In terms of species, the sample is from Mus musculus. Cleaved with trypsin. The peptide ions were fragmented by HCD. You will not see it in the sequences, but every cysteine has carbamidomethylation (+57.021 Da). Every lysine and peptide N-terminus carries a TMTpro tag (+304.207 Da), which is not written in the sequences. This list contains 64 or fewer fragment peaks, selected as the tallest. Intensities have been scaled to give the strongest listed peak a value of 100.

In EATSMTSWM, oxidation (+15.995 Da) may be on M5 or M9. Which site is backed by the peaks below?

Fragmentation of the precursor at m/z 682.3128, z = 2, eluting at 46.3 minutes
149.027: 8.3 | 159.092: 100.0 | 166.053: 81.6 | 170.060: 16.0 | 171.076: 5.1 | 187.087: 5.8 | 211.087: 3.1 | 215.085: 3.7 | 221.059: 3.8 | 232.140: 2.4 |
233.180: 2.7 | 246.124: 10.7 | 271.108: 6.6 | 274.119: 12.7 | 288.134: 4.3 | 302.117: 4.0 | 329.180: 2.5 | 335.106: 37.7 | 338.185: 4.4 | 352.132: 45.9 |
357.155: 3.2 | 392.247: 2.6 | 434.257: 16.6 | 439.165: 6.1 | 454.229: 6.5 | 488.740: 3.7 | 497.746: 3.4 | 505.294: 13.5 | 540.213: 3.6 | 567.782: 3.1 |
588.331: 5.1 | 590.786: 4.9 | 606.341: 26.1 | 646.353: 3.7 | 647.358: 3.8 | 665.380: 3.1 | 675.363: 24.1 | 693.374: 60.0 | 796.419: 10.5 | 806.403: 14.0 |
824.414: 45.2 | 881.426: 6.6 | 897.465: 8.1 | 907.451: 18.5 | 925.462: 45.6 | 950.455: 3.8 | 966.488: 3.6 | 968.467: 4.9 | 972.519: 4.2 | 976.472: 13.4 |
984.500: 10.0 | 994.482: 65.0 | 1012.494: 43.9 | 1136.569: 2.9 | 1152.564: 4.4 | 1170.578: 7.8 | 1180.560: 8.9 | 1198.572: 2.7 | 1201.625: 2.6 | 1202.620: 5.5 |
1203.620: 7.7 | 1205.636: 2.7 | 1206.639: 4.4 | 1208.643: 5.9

y1 at 166.053, y2 at 352.132 and b6 at 925.462 can be explained by M9 but not by M5. M9 carries the modification: EATSMTSWM(+15.99).

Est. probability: 99%
Fragment matches: 159.092: imm. W; 166.053: y1; 246.124: internal-SW-CO; 274.119: internal-SW; 288.134: y2-CH4SO; 352.132: y2; 434.257: b1; 439.165: y3; 505.294: b2; 540.213: y4; 588.331: b3-H2O; 606.341: b3; 665.380: a4; 675.363: b4-H2O; 693.374: b4; 796.419: a5; 806.403: b5-H2O; 824.414: b5; 897.465: a6; 907.451: b6-H2O; 925.462: b6; 984.500: a7; 994.482: b7-H2O; 1012.494: b7; 1170.578: a8; 1180.560: b8-H2O; 1198.572: b8